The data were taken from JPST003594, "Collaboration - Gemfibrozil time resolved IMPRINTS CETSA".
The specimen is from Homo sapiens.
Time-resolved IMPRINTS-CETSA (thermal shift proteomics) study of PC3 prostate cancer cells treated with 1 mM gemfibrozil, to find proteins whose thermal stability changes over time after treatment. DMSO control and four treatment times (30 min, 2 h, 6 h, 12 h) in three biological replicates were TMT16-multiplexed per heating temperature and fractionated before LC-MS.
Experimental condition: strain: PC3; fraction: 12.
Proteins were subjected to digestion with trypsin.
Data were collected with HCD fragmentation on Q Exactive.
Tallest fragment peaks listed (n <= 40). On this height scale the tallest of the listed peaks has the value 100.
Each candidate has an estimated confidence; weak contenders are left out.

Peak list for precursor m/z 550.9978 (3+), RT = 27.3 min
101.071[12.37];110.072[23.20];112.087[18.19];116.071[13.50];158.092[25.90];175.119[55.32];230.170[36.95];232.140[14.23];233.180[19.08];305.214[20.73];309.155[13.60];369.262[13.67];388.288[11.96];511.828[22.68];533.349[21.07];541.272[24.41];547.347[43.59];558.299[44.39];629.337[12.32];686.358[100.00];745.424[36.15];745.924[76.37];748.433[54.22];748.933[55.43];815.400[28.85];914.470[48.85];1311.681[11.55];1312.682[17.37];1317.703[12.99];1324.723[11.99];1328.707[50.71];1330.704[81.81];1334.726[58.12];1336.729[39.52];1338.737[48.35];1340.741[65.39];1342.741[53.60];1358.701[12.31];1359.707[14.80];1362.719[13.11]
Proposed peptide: (tmtpro)-K(tmtpro)VEGAPTQGR (prob. 0.99)
Modified residues: a TMTpro tag on the N-terminus and a TMTpro tag on K1 | Elemental formula: C59[13C]14H125N17[15N]4O21 | Precursor mass error: +0.3 ppm | Explained intensity: 36% | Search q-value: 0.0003 | Source protein: Ribosome-binding protein 1 (RRBP1, Q9P2E9) | Position in protein: 281-290
Fragment annotation: 101.071 imm. Q, 112.087 imm. R-NH3, 158.092 y1-NH3, 175.119 y1, 232.140 y2, 305.214 whole tag, 369.262 b1(2+), 511.828 b4(2+), 541.272 y5-NH3, 547.347 b5(2+), 558.299 y5, 629.337 y6, 686.358 y7, 815.400 y8, 914.470 y9